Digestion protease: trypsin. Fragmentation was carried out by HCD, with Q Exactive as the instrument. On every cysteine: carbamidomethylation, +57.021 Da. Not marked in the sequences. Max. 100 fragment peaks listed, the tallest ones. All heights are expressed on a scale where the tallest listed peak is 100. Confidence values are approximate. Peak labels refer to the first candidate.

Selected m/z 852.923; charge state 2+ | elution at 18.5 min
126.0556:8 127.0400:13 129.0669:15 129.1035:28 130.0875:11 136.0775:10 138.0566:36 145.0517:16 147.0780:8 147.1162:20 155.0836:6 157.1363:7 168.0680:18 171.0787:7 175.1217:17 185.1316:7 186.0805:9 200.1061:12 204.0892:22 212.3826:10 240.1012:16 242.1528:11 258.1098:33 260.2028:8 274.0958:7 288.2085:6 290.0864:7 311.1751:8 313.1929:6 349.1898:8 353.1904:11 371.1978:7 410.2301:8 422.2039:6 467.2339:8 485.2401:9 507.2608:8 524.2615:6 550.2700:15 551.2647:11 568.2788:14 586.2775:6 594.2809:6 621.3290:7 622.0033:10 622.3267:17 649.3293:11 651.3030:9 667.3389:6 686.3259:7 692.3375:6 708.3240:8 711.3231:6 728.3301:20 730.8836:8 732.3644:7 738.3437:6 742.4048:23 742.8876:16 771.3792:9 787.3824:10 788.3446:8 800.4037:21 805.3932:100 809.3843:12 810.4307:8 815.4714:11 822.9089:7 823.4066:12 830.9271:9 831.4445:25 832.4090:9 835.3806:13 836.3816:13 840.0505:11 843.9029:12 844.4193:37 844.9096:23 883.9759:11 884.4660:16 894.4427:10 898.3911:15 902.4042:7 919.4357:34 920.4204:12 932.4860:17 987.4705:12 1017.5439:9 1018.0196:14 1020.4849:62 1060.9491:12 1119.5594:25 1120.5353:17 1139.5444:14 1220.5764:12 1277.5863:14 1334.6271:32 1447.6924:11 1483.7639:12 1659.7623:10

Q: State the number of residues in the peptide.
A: Its length is 18 residues.

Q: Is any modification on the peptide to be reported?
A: Negative.

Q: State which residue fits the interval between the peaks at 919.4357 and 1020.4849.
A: A residue mass of 101.0477, that of threonine (T), matches the observed gap of 101.0492.

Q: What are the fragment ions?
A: 175.1217 [y1], 349.1898 [y3], 507.2608 [y5], 594.2809 [y6], 651.3030 [y7], 708.3240 [y8], 805.3932 [y9], 919.4357 [y10], 1020.4849 [y11], 1119.5594 [y12], 1220.5764 [y13], 1277.5863 [y14], 1334.6271 [y15], 1447.6924 [y16], 258.1098 [b2], 371.1978 [b3], 485.2401 [b5], 586.2775 [b6], 787.3824 [y9-18], 788.3446 [y9-17], 902.4042 [y10-17], 551.2647 [y12-18^2+], 240.1012 [b2-18], 353.1904 [b3-18], 467.2339 [b5-18], 568.2788 [b6-18], 667.3389 [b7-18], 843.9029 [prec-18^2+], 844.4193 [prec-17^2+]

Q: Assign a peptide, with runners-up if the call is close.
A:
1. EQLGGTVTNPGGSGTSSR, probability 99%